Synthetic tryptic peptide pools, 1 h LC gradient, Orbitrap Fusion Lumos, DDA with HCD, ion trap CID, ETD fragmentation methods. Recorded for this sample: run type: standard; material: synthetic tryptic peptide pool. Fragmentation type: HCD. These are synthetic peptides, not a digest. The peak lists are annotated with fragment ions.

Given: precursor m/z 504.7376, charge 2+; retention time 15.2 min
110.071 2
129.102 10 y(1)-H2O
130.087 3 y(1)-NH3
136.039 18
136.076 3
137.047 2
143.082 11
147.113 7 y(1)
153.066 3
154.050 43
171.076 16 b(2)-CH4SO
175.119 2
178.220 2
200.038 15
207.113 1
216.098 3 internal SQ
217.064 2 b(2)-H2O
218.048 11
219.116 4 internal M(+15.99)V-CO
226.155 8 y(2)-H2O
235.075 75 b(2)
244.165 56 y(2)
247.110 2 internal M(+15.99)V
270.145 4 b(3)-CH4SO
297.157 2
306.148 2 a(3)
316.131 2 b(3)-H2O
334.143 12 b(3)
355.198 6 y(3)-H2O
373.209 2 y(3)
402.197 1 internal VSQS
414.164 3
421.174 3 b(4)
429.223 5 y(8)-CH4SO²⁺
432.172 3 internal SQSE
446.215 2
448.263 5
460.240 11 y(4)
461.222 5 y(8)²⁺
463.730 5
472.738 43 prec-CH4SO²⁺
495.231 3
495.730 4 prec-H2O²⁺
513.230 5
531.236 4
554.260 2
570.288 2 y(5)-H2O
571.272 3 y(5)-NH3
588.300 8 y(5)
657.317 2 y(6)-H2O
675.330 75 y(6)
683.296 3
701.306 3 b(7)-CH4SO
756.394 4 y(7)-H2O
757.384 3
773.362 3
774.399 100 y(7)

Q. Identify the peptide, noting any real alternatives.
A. SM(+15.99)VSQSEPK - near certain, 99%

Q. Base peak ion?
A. m/z 774.399 corresponds to y(7), i.e. the last 7 residues (VSQSEPK), charge 1+.

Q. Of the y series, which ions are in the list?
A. y1, y2, y3, y4, y5, y6, y7 and y8.